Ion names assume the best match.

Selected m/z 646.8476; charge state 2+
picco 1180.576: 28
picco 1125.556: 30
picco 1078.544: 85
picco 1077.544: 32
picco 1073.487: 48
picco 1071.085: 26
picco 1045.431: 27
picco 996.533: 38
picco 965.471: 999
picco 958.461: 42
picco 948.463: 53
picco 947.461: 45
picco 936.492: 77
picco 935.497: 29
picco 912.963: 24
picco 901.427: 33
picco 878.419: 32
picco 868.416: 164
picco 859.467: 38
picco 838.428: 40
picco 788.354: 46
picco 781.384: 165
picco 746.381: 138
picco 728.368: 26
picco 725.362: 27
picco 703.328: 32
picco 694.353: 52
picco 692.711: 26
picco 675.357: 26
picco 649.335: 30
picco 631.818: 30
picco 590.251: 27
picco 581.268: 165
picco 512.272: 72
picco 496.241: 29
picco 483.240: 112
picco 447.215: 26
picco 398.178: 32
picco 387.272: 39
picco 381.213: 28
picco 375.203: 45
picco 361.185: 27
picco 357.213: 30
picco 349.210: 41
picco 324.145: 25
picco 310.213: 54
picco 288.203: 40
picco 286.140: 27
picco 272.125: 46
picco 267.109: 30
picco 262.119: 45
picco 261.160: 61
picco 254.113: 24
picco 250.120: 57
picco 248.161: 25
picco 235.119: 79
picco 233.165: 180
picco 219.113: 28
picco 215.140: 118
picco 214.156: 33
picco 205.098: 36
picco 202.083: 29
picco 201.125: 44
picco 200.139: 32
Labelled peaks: int SL 201.13; b2 215.14; int PSS-H2O 254.11; int PSS 272.13; b3-H2O 310.21; y3 361.19; y9 2+ 483.24; y5 581.27; y6 694.35; y7 781.38; y8 868.42; y9-H2O 947.46; y9-H2O iso1 948.46; y9 965.47; y10 1078.54
Shortlist:
1) LTIPSSLGYGER | firm
Molecular formula: C57H93N15O19
Precursor mass error: +2.7 ppm
Intensity explained: 52%
Bonds covered: 7 of 11
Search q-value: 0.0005
Source protein: peptidylprolyl isomerase (LOC113518347, A0A6J1WT78)
Protein positions: 98-109
Taxon: Galleria mellonella
Order not shown by the fragments: L1-T2, G8-Y9, G10-R12
Another precursor seems to contribute: LFNLWHEHLPHYTTK (3+), giving y2 248.16; b2 261.16; y3 349.21; b3 375.20; y4 512.27; y5 649.34; y6 746.38; y7 859.47; y8 996.53

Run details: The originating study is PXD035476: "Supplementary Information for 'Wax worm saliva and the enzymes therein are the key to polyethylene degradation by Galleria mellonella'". Sample source (organism): Galleria mellonella. Saliva diluted in Tris-Cl/NaCl/DTT/glycerol buffer; tryptic peptides separated on Easy-nLC 1000 with PepMap C18 (15 cm), 60 min gradient; Q Exactive HF, data-dependent top-15 HCD, positive mode; Sequest/Proteome Discoverer search. Sample conditions: material: saliva; time: larva; medium: beeswax. Digestion protease: trypsin. Data acquired on Q Exactive HF.